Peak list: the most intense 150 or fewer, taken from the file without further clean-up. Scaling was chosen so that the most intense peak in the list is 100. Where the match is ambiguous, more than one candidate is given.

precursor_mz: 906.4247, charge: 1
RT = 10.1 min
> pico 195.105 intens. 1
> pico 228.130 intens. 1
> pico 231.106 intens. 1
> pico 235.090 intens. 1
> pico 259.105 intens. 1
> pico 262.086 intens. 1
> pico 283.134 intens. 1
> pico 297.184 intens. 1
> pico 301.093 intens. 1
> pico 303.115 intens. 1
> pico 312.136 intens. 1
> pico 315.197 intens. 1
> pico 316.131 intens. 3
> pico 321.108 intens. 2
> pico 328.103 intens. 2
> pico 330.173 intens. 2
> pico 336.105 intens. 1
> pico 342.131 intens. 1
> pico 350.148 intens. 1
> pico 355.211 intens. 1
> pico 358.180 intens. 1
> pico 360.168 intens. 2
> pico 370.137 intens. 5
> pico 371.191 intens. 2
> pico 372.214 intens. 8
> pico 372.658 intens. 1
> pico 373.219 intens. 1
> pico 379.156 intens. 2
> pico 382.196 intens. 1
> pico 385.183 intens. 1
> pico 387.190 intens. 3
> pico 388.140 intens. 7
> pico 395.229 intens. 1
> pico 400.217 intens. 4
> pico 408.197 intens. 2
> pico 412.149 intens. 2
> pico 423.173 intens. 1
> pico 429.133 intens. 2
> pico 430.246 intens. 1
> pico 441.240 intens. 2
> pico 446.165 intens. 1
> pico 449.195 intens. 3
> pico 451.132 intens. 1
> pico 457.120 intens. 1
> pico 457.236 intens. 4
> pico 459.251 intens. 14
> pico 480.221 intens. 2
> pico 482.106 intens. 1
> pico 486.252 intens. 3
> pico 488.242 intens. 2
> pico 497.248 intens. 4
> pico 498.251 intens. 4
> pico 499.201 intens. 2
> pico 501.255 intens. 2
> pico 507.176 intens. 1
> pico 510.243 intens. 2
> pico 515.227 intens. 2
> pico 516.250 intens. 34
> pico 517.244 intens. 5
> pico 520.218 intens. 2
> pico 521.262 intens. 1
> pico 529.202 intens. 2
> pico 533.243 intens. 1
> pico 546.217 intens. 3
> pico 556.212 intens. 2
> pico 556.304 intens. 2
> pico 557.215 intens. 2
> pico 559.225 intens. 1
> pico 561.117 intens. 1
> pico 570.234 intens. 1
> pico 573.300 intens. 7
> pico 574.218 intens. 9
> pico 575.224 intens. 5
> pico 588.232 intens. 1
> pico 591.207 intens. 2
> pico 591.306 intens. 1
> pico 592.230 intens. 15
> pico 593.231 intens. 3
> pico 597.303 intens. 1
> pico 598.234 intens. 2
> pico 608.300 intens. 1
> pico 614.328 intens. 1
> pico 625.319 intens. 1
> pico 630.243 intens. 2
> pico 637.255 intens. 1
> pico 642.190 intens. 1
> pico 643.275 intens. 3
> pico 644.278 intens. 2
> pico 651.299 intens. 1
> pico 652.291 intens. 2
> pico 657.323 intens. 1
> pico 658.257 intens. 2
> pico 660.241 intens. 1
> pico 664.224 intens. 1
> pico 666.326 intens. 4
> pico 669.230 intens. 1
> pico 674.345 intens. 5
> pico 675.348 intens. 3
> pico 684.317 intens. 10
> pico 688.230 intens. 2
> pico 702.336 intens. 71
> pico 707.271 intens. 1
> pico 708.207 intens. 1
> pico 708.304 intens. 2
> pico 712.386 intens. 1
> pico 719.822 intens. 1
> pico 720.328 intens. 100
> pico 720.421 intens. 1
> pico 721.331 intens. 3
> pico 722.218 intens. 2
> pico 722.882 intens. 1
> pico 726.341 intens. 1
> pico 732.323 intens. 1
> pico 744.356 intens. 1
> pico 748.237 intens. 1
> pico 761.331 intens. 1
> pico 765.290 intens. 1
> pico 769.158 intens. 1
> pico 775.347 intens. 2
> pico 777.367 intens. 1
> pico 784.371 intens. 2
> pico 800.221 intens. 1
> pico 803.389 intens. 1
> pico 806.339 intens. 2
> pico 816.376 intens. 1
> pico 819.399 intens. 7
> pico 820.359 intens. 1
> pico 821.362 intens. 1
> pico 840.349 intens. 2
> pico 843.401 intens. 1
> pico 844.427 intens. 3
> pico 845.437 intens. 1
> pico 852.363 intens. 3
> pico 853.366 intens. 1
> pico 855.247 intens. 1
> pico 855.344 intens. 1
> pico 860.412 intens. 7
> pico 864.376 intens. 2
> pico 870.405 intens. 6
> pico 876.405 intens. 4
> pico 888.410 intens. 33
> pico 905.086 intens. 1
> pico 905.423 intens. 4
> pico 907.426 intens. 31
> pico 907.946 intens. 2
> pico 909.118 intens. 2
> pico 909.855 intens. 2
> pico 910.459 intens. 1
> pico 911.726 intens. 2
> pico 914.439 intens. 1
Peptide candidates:
- SVKGSGGEW, 99%
PTMs: none
Chemical formula: C39H59N11O14
Precursor error: -7.6 ppm
Backbone bonds with an ion: 7 of 8
Neutral mass: 905.417 Da
Order taken from the database: none
Identified fragments:
* 259.11 = int(GSGG)
* 315.20 = b3+
* 316.13 = y2-H2O+
* 330.17 = int(KGSG)
* 372.21 = b4+
* 373.22 = b4+ iso1
* 441.24 = b5-H2O+
* 459.25 = b5+
* 573.30 = b7+
* 574.22 = y6-H2O+
* 575.22 = y6-H2O+ iso1
* 592.23 = y6+
* 593.23 = y6+ iso1
* 674.35 = a8+
* 675.35 = a8+ iso1
* 684.32 = b8-H2O+
* 702.34 = b8+
* 720.33 = y7+
* 721.33 = y7+ iso1
* 819.40 = y8+
* 888.41 = precursor-H2O+

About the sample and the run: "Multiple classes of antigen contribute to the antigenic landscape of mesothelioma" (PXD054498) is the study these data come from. Sample origin: Homo sapiens. The sample: material: pleural effusion cells; clinical group: epithelioid malignant pleural mesothelioma; extract: HLA class I peptides (W6/32 immunoprecipitation). The peptides under study were measured in the absence of a protease digestion step. Instrument: Bruker Daltonics timsTOF series.